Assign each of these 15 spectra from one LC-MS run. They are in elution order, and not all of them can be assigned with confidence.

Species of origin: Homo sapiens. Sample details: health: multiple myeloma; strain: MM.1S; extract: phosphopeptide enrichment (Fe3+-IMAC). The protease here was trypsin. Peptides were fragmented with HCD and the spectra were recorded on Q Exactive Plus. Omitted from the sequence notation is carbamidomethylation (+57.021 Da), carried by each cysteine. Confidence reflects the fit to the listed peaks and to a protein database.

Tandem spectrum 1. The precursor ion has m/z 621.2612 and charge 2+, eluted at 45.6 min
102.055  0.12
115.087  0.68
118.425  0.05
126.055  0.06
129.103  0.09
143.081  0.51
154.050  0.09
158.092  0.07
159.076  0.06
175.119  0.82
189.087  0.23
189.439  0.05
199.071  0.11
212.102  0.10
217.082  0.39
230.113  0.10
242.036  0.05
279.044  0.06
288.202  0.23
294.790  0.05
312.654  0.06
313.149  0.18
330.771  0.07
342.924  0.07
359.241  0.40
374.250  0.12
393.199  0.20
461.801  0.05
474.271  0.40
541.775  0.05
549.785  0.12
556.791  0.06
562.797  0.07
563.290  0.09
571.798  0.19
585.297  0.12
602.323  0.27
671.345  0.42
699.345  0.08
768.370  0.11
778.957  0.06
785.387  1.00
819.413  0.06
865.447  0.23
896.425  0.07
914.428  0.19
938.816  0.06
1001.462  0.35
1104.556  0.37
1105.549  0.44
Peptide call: AASENS[+79.9663]QDALR
Est. probability: 0.99
Fragment matches: {"785.387": "y7-H3PO4", "175.119": "y1", "115.087": "a2", "143.081": "b2", "671.345": "y6-H3PO4", "474.271": "y4", "359.241": "y3", "217.082": "SE internal", "1001.462": "y9-H3PO4", "602.323": "y5", "288.202": "y2", "189.087": "SE-CO internal", "393.199": "y7-H3PO4(2+)", "914.428": "y8-H3PO4", "585.297": "y5-NH3", "102.055": "imm(E)", "199.071": "SE-H2O internal", "212.102": "b3-H2O", "230.113": "b3", "158.092": "y1-NH3", "159.076": "AS internal"}

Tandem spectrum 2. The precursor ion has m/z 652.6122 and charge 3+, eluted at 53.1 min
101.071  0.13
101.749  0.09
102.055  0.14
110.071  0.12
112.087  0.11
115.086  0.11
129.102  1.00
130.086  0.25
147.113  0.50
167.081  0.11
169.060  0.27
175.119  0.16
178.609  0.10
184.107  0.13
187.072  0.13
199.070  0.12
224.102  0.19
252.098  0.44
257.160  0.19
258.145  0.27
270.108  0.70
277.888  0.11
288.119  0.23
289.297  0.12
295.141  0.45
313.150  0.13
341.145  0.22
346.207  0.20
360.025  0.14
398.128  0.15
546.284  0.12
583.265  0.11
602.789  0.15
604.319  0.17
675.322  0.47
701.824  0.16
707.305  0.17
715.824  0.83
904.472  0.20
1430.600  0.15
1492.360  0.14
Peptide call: EGTAPS[+79.9663]ENGETKAEEAQK
Est. probability: 0.90
Fragment matches: {"129.102": "y1-H2O", "270.108": "b3-H2O", "147.113": "y1", "675.322": "y6", "258.145": "y2-NH3", "169.060": "b2-H2O", "130.086": "y1-NH3", "288.119": "b3", "341.145": "b4-H2O", "346.207": "y3", "904.472": "y8", "257.160": "y2-H2O", "701.824": "y13-H3PO4(2+)", "602.789": "y11(2+)", "102.055": "a1", "187.072": "b2", "101.071": "imm(Q)"}

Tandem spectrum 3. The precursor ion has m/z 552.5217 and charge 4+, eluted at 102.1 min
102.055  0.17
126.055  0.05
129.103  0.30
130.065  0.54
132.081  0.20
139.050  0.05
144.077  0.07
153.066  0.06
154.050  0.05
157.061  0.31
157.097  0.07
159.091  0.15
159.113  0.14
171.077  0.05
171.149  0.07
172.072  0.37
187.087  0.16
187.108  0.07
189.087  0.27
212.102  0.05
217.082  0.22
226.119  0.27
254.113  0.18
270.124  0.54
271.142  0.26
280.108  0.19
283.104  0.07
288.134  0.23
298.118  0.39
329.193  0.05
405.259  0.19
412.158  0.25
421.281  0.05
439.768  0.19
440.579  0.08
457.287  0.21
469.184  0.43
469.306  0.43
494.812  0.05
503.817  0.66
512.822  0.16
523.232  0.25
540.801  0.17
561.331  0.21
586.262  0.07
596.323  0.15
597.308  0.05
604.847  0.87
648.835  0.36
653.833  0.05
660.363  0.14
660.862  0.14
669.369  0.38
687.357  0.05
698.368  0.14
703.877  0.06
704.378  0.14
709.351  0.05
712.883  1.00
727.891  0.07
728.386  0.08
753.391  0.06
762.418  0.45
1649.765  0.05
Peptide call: EWNGVVSESDS[+79.9663]PVKRPGRK
Est. probability: 0.85
Lower-ranked matches: anything else - 0.15
Fragment matches: {"712.883": "y13-H3PO4(2+)", "604.847": "y11-H3PO4(2+)", "503.817": "y9-H3PO4(2+)", "762.418": "y14-H3PO4(2+)", "469.184": "b4-H2O", "469.306": "y8(2+)", "298.118": "b2-H2O", "669.369": "y12-H3PO4(2+)", "172.072": "NG internal", "129.103": "y1-H2O", "189.087": "SE-CO internal", "271.142": "NGV internal", "412.158": "b3-H2O", "288.134": "a2", "217.082": "SE internal", "457.287": "y4", "561.331": "y10-H3PO4(2+)", "102.055": "a1", "159.091": "imm(W)", "159.113": "VS-CO internal", "157.097": "GV internal", "187.108": "VS internal", "144.077": "NG-CO internal", "586.262": "b5", "709.351": "y12-H2O(2+)", "653.833": "y11(2+)"}

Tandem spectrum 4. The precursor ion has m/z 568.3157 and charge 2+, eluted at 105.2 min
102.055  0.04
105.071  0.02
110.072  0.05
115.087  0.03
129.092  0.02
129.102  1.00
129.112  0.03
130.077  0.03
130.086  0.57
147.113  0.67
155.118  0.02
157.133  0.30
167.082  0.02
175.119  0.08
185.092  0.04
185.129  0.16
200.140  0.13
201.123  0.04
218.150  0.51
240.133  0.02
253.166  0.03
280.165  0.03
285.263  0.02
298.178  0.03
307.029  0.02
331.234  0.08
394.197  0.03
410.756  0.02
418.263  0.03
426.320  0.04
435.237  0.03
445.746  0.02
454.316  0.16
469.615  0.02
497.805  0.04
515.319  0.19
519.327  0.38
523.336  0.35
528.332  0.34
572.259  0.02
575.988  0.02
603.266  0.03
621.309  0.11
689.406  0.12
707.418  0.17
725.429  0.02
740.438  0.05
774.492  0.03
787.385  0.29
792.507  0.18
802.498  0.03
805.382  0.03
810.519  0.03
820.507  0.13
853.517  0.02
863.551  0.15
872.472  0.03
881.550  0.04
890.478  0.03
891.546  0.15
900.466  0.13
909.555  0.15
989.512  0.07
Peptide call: ALIRS[+79.9663]PSLAK
Est. probability: 0.99
Fragment matches: {"129.102": "y1-H2O", "147.113": "y1", "130.086": "y1-NH3", "218.150": "y2", "519.327": "prec-H3PO4(2+)", "523.336": "b5-H3PO4", "157.133": "a2", "787.385": "b7-H2O", "515.319": "y5", "707.418": "b7-H3PO4", "185.129": "b2", "454.316": "b4", "891.546": "b9-H3PO4", "820.507": "b8-H3PO4", "200.140": "y2-H2O", "900.466": "b8-H2O", "621.309": "b5", "331.234": "y3", "989.512": "b9", "740.438": "y7-H3PO4", "201.123": "y2-NH3", "426.320": "a4", "185.092": "PS internal", "418.263": "y4", "298.178": "PSL internal", "394.197": "b7-H2O(2+)", "805.382": "b7", "129.112": "imm(R)", "280.165": "PSL-H2O internal", "853.517": "y8-H3PO4", "167.082": "PS-H2O internal", "410.756": "b8-H3PO4(2+)"}

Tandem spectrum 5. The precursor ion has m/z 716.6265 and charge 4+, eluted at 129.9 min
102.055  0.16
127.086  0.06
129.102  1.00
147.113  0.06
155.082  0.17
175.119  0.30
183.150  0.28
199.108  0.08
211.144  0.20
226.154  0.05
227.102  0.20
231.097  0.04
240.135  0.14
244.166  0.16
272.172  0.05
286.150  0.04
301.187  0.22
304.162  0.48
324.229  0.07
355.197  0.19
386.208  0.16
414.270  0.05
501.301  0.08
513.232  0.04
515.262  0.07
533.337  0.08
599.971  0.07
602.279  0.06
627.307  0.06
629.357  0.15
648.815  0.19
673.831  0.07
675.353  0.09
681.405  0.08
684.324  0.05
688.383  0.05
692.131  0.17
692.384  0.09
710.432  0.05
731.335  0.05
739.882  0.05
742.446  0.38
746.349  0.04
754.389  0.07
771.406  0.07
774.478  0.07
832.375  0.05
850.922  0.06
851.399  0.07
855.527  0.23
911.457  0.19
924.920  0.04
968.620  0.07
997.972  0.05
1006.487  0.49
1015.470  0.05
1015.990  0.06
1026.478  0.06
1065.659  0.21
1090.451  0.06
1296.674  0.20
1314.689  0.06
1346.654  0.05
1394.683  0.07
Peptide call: T[+79.9663]RTSSSETEEKKPEKPLILQSLGPK
Est. probability: 0.30
Lower-ranked matches: TRTS[+79.9663]SSETEEKKPEKPLILQSLGPK - 0.20; TRTSS[+79.9663]SETEEKKPEKPLILQSLGPK - 0.20; TRTSSS[+79.9663]ETEEKKPEKPLILQSLGPK - 0.15; anything else - 0.15
These differ only in where the modification sits.
Fragment matches (top candidate): {"129.102": "y1-H2O", "742.446": "y7", "855.527": "y8", "301.187": "y3", "1065.659": "y10", "355.197": "KPE internal", "692.131": "prec-H3PO4(4+)", "102.055": "imm(E)", "244.166": "y2", "629.357": "y6", "692.384": "prec-H3PO4(4+)+i", "501.301": "y5", "533.337": "y10(2+)", "968.620": "y9", "324.229": "PLI internal", "673.831": "b12-H3PO4(2+)", "774.478": "y14(2+)", "515.262": "b5-H3PO4", "1090.451": "b10-H3PO4", "850.922": "b15-H3PO4(2+)", "602.279": "b6-H3PO4", "147.113": "y1", "1346.654": "b12-H3PO4", "226.154": "y2-H2O", "731.335": "b7-H3PO4", "832.375": "b8-H3PO4", "414.270": "y4", "710.432": "y13(2+)"}

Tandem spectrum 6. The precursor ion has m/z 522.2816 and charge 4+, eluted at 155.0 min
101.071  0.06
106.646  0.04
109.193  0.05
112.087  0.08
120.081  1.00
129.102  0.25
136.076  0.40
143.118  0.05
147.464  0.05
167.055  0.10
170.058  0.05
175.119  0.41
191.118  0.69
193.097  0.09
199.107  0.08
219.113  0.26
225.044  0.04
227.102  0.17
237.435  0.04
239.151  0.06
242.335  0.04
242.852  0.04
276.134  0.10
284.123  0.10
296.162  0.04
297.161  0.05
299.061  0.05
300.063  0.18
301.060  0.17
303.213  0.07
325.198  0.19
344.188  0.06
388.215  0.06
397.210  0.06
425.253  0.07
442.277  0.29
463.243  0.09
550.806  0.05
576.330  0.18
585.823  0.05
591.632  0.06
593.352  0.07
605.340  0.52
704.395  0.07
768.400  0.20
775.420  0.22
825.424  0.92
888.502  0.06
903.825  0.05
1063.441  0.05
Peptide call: VRS[+79.9663]PGPKPEGLLAQLCKR
Est. probability: 0.90
Fragment matches: {"120.081": "b2-NH3(2+)", "175.119": "y1", "775.420": "y6", "325.198": "b3-H3PO4", "576.330": "y4", "284.123": "PEG internal", "463.243": "y3", "112.087": "imm(R-NH3)", "704.395": "y5", "303.213": "y2", "397.210": "PEGL internal", "344.188": "y5-NH3(2+)", "888.502": "y7", "101.071": "imm(Q)", "388.215": "y6(2+)", "239.151": "b2-NH3", "585.823": "y10-NH3(2+)", "550.806": "b11-H3PO4(2+)"}

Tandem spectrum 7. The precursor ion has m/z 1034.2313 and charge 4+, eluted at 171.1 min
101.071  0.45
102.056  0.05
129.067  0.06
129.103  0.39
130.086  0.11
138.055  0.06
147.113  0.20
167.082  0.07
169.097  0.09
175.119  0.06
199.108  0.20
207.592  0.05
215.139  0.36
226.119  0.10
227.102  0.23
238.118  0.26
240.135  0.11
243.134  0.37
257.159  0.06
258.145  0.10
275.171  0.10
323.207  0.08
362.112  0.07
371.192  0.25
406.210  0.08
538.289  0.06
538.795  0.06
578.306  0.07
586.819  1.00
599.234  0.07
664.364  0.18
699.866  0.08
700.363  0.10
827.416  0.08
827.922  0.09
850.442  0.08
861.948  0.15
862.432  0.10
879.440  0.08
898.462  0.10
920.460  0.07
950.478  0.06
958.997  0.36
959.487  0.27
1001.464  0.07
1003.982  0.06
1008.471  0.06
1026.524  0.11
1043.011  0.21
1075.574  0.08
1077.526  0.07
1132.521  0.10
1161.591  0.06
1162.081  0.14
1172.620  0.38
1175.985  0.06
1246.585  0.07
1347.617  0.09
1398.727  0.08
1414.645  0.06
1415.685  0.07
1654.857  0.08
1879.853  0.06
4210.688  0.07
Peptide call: LEQPEEDKYS[+79.9663]KPTAPAPSAPPS[+79.9663]PSAPEPPKADLFEQK
Est. probability: 0.35
Lower-ranked matches: LEQPEEDKYSKPT[+79.9663]APAPSAPPS[+79.9663]PSAPEPPKADLFEQK - 0.30; LEQPEEDKYSKPTAPAPS[+79.9663]APPS[+79.9663]PSAPEPPKADLFEQK - 0.15; anything else - 0.20
These differ only in where the modification sits.
Fragment matches (top candidate): {"586.819": "y10(2+)", "101.071": "imm(Q)", "129.103": "y1-H2O", "1172.620": "y10", "243.134": "b2", "958.997": "y18-H3PO4(2+)", "215.139": "a2", "371.192": "b3", "227.102": "PE internal", "199.108": "PT internal", "147.113": "y1", "664.364": "y5", "861.948": "y16-H3PO4(2+)", "240.135": "APA internal", "130.086": "y1-NH3", "275.171": "y2", "226.119": "QP internal", "258.145": "y2-NH3", "1132.521": "b9", "700.363": "y12(2+)+i", "827.922": "y15(2+)+i", "169.097": "AP internal", "323.207": "PPK internal", "699.866": "y12(2+)", "1075.574": "y9", "1398.727": "y12", "827.416": "y15(2+)", "1001.464": "y28(3+)", "578.306": "y10-NH3(2+)", "1246.585": "y24-NH3(2+)", "362.112": "PPS[+79.9663] internal", "538.795": "y9(2+)+i", "538.289": "y9(2+)", "257.159": "y2-H2O", "102.056": "imm(E)"}

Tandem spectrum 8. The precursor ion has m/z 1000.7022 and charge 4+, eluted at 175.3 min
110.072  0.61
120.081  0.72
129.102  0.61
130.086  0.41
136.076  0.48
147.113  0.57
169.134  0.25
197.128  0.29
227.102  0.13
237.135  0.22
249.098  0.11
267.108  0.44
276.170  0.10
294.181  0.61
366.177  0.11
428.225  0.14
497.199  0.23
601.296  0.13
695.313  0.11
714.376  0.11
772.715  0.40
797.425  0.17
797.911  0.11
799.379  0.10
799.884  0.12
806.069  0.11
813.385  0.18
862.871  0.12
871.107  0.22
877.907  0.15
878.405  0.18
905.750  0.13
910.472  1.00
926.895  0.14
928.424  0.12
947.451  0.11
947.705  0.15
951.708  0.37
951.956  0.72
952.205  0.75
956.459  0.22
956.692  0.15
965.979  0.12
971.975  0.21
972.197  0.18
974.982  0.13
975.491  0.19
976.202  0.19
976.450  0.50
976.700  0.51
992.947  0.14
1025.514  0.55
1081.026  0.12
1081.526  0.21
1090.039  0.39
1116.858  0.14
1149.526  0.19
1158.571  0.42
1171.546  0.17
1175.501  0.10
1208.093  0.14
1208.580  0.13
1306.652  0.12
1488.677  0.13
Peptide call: [-17.0265]-QDSNRS[+79.9663]EKEAT[+79.9663]PVVHETEPESGSQPRPAVLSGYFK
Est. probability: 0.45
Lower-ranked matches: [-17.0265]-QDS[+79.9663]NRSEKEAT[+79.9663]PVVHETEPESGSQPRPAVLSGYFK - 0.30; [-17.0265]-QDS[+79.9663]NRS[+79.9663]EKEATPVVHETEPESGSQPRPAVLSGYFK - 0.15
These differ only in where the modification sits.
Fragment matches (top candidate): {"910.472": "y17(2+)", "120.081": "imm(F)", "110.072": "imm(H)", "129.102": "y1-H2O", "294.181": "y2", "147.113": "y1", "1025.514": "y19(2+)", "976.700": "prec-H3PO4(4+)+2i", "976.450": "prec-H3PO4(4+)+i", "136.076": "imm(Y)", "267.108": "HE internal", "1158.571": "y21(2+)", "130.086": "y1-NH3", "772.715": "y21(3+)", "1090.039": "y20(2+)", "197.128": "PV internal", "169.134": "PV-CO internal", "497.199": "HETE internal", "237.135": "VH internal", "871.107": "y24(3+)", "1081.526": "y20-NH3(2+)", "976.202": "prec-H3PO4(4+)", "975.491": "y18(2+)+i", "797.425": "y15(2+)", "926.895": "b16-H3PO4(2+)", "1208.093": "y22(2+)", "601.296": "y5", "974.982": "y18(2+)", "227.102": "EP internal", "965.979": "y18-H2O(2+)", "1081.026": "y20-H2O(2+)", "366.177": "VHE internal", "714.376": "y6", "249.098": "HE-H2O internal", "276.170": "y2-H2O"}

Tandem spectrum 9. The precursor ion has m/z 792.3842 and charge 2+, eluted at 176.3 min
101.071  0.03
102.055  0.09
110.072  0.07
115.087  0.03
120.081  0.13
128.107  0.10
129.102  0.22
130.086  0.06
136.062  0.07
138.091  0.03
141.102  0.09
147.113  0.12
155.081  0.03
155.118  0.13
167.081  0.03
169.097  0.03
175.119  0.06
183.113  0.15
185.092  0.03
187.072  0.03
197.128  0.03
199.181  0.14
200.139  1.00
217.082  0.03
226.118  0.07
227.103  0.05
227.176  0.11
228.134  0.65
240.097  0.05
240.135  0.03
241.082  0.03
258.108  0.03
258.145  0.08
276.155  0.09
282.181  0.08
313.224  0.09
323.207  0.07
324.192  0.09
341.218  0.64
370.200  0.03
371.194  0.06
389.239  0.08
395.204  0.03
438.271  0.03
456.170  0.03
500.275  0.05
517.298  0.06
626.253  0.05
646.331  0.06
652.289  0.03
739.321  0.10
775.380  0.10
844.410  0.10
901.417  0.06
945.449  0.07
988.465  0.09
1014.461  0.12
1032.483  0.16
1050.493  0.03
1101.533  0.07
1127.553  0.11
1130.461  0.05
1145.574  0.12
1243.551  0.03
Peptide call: NLLLSTS[+79.9663]EEQIEK
Est. probability: 0.70
Lower-ranked matches: NLLLST[+79.9663]SEEQIEK - 0.15; NLLLS[+79.9663]TSEEQIEK - 0.10
These differ only in where the modification sits.
Fragment matches (top candidate): {"200.139": "a2", "228.134": "b2", "341.218": "b3", "129.102": "y1-H2O", "1032.483": "y9-H3PO4", "199.181": "LL-CO internal", "147.113": "y1", "1145.574": "y10-H3PO4", "227.176": "LL internal", "775.380": "y6", "844.410": "y7-H3PO4", "276.155": "y2", "102.055": "imm(E)", "324.192": "b3-NH3", "313.224": "a3", "389.239": "y3", "258.145": "y2-H2O", "323.207": "b3-H2O", "945.449": "y8-H3PO4", "517.298": "y4", "130.086": "y1-NH3", "371.194": "EQI internal", "1130.461": "y9", "500.275": "y4-NH3", "240.097": "EQ-H2O internal", "258.108": "EQ internal", "1243.551": "y10", "101.071": "imm(Q)"}

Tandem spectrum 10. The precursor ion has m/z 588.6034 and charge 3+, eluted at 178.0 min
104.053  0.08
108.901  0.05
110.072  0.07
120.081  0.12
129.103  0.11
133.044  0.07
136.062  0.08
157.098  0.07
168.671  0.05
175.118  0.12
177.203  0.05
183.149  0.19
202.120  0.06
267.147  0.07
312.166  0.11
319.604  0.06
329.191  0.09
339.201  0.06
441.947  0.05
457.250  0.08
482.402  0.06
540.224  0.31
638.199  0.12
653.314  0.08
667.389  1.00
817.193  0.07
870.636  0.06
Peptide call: MS[+79.9663]PNQLCSVPLQPGR
Est. probability: 0.90
Fragment matches: {"667.389": "y6", "540.224": "b5-H3PO4", "175.118": "y1", "638.199": "b5", "312.166": "y3-NH3", "329.191": "y3", "457.250": "y4", "104.053": "imm(M)", "133.044": "imm(C(cam))", "339.201": "PLQ internal"}

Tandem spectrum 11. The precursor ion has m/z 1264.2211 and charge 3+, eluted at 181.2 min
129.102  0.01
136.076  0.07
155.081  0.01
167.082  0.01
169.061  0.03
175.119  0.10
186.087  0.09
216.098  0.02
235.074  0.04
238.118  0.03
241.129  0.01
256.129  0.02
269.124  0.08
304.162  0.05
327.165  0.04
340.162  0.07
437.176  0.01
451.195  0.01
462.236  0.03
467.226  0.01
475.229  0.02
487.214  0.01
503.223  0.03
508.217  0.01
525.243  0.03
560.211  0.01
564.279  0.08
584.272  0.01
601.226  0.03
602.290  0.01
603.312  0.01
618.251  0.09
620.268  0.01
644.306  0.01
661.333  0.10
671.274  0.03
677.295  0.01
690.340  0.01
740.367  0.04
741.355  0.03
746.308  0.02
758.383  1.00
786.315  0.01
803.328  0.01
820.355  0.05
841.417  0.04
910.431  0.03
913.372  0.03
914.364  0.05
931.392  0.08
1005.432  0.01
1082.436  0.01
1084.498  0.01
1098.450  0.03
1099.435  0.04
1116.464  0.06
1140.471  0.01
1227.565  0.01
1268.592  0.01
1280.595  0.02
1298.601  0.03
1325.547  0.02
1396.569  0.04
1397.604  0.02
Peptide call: GQPGNAYDGAGQPSAAYLSM[+15.9949]SQGAVANANST[+79.9663]PPPYER
Est. probability: 0.80
Lower-ranked matches: GQPGNAYDGAGQPSAAYLSM[+15.9949]SQGAVANANS[+79.9663]TPPPYER - 0.10
These differ only in where the modification sits.
Fragment matches (top candidate): {"758.383": "y6", "175.119": "y1", "661.333": "y5", "618.251": "PGNAYD internal", "186.087": "b2", "931.392": "b10", "564.279": "y4", "269.124": "PGN internal", "136.076": "imm(Y)", "340.162": "b4", "1116.464": "b12", "304.162": "y2", "914.364": "b10-NH3", "841.417": "y7-H3PO4", "235.074": "SM[+15.9949] internal", "327.165": "PSAA internal", "1099.435": "b12-NH3", "740.367": "y6-H2O", "503.223": "PGNAY internal", "238.118": "PSA-H2O internal", "913.372": "b10-H2O", "1098.450": "b12-H2O", "741.355": "y6-NH3", "169.061": "b2-NH3", "671.274": "b7-NH3", "525.243": "b6", "1298.601": "y12-H3PO4", "256.129": "PSA internal", "216.098": "SQ internal", "1325.547": "y11", "644.306": "y5-NH3", "437.176": "b5-NH3", "803.328": "b8", "584.272": "PPPYE internal", "1227.565": "y11-H3PO4", "155.081": "PG internal", "508.217": "b6-NH3", "786.315": "b8-NH3", "603.312": "PSAAYL internal", "1140.471": "y9", "467.226": "y3"}

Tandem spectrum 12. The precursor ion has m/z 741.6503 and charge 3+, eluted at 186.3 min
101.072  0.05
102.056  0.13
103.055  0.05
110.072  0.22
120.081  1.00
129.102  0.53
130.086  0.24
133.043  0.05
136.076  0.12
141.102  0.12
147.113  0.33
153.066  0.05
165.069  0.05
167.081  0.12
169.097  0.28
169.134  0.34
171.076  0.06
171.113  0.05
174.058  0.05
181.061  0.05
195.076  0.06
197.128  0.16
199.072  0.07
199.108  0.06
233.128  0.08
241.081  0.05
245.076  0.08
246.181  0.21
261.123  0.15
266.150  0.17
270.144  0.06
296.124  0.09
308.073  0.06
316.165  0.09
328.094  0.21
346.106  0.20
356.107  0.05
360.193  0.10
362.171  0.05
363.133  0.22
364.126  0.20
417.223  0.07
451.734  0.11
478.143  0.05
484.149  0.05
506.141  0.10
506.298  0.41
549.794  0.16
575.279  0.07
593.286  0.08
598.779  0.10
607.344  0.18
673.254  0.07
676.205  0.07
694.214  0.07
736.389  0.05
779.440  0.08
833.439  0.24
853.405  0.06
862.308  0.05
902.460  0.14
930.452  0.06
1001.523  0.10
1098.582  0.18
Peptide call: ESM[+15.9949]CSTPAFPVS[+79.9663]PETPYVK
Est. probability: 0.99
Fragment matches: {"120.081": "imm(F)", "129.102": "y1-H2O", "506.298": "y4", "169.134": "PV-CO internal", "147.113": "y1", "169.097": "PA internal", "130.086": "y1-NH3", "833.439": "y7", "246.181": "y2", "346.106": "b3-H2O", "364.126": "PVS[+79.9663] internal", "1098.582": "y10-H3PO4", "607.344": "y5", "197.128": "PV internal", "549.794": "y10-H3PO4(2+)", "261.123": "PY internal", "902.460": "y8-H3PO4", "102.056": "a1", "136.076": "imm(Y)", "141.102": "PA-CO internal", "451.734": "y8-H3PO4(2+)", "598.779": "y10(2+)", "1001.523": "y9-H3PO4", "360.193": "PYV internal", "506.141": "b4-H2O", "316.165": "PAF internal", "233.128": "PY-CO internal", "417.223": "y7(2+)", "199.072": "b2-H2O", "694.214": "b6-H2O", "199.108": "TP internal", "308.073": "M[+15.9949]C internal", "270.144": "TPA internal", "736.389": "y6", "171.113": "TP-CO internal", "362.171": "TPY internal", "133.043": "imm(C(cam))", "862.308": "b8-H2O"}

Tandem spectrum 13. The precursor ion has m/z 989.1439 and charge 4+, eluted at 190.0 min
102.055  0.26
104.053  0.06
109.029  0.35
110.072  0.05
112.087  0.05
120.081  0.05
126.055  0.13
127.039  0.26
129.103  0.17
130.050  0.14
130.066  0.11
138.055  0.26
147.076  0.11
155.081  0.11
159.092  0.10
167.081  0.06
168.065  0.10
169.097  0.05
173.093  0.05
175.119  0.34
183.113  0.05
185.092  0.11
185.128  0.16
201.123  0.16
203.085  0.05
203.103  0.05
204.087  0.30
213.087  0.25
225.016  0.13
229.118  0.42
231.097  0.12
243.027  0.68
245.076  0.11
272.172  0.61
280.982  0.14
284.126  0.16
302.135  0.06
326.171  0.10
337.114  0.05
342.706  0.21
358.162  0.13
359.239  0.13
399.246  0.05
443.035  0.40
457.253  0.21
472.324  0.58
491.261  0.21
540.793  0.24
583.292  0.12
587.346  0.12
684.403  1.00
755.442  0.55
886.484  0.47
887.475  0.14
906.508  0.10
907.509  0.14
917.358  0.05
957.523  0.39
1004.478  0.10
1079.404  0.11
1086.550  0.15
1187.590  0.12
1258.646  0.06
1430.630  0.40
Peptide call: IDEPST[+79.9663]PYHSM[+15.9949]M[+15.9949]GDDEDACSDTEATEAMAPDILAR
Est. probability: 0.40
Lower-ranked matches: IDEPS[+79.9663]TPYHSM[+15.9949]M[+15.9949]GDDEDACSDTEATEAMAPDILAR - 0.15; IDEPSTPYHS[+79.9663]M[+15.9949]M[+15.9949]GDDEDACSDTEATEAMAPDILAR - 0.15; IDEPSTPYHSM[+15.9949]M[+15.9949]GDDEDACS[+79.9663]DTEATEAMAPDILAR - 0.05; anything else - 0.25
These differ only in where the modification sits.
Fragment matches (top candidate): {"684.403": "y6", "472.324": "y4", "755.442": "y7", "886.484": "y8", "229.118": "b2", "957.523": "y9", "175.119": "y1", "102.055": "imm(E)", "342.706": "y6(2+)", "284.126": "APD internal", "201.123": "a2", "1086.550": "y10", "359.239": "y3", "358.162": "b3", "587.346": "y5", "326.171": "PDI internal", "302.135": "TEA internal", "1258.646": "y12", "104.053": "imm(M)", "112.087": "imm(R-NH3)", "110.072": "imm(H)"}

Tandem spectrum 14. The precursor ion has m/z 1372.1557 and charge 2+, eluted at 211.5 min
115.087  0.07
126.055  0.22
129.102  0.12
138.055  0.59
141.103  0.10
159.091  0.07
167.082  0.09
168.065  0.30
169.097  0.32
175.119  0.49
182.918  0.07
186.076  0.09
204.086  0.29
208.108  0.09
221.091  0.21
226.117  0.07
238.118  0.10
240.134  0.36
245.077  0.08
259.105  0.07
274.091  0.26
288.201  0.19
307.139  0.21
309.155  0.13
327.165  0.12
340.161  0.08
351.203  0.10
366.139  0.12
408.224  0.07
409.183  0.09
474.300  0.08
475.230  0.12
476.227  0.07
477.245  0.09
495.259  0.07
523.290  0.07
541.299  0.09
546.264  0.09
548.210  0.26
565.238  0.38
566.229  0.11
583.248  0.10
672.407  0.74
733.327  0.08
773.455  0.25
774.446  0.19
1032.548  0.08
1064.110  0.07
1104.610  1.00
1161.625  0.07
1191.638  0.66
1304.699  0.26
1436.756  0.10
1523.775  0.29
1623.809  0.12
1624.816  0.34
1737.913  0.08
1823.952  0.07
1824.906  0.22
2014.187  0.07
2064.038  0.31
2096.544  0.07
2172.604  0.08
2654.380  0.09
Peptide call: GNSSS[+79.9663]PAPAASITSMLSPSFTPTSVIR
Est. probability: 0.50
Lower-ranked matches: GNSS[+79.9663]SPAPAASITSMLSPSFTPTSVIR - 0.20; GNSSSPAPAASITS[+79.9663]MLSPSFTPTSVIR - 0.05; anything else - 0.25
These differ only in where the modification sits.
Fragment matches (top candidate): {"1104.610": "y10", "672.407": "y6", "1191.638": "y11", "175.119": "y1", "240.134": "APA internal", "1304.699": "y12", "773.455": "y7", "288.201": "y2", "327.165": "PAAS internal", "1623.809": "y15", "583.248": "b7-H3PO4", "541.299": "PAASIT internal", "474.300": "y4", "495.259": "PAPAAS internal", "1823.952": "y17", "408.224": "PAPAA internal", "259.105": "b3"}

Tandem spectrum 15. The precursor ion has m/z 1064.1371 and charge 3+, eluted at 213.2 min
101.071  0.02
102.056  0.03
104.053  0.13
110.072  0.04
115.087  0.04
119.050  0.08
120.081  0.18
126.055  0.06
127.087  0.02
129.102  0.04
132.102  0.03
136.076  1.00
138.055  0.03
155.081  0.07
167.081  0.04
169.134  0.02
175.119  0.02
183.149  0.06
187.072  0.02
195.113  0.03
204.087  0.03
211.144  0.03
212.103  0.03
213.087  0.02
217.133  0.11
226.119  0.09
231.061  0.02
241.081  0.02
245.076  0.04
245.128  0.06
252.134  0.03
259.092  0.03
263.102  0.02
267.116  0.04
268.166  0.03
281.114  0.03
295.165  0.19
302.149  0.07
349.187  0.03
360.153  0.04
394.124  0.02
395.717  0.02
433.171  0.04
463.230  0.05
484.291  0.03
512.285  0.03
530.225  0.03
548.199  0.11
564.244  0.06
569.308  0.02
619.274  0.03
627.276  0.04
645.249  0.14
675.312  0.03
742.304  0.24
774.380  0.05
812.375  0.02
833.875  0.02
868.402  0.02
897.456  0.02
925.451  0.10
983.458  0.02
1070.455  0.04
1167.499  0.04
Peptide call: FDPFGPIGTS[+79.9663]PPGPNPDHLPPPGYDDMYL
Est. probability: 0.80
Lower-ranked matches: FDPFGPIGT[+79.9663]SPPGPNPDHLPPPGYDDMYL - 0.10
These differ only in where the modification sits.
Fragment matches (top candidate): {"136.076": "imm(Y)", "295.165": "y2", "120.081": "imm(F)", "645.249": "PPGYDD internal", "104.053": "imm(M)", "548.199": "PGYDD internal", "217.133": "PF-CO internal", "155.081": "GP internal", "302.149": "PFG internal", "183.149": "PI-CO internal", "564.244": "b5", "245.128": "PF internal", "774.380": "b7", "463.230": "PDHL internal", "1167.499": "y10", "360.153": "b3", "433.171": "PGYD internal", "627.276": "PPPGYD internal", "1070.455": "y9", "110.072": "imm(H)", "212.103": "PN internal", "349.187": "PPGP internal", "195.113": "PP internal", "512.285": "PFGPI internal", "211.144": "PI internal", "530.225": "PPGYD internal", "132.102": "y1", "252.134": "PPG internal", "268.166": "GPI internal", "263.102": "b2", "569.308": "PFGPIG internal", "394.124": "YDD internal", "213.087": "DP internal", "127.087": "GP-CO internal", "231.061": "DD internal"}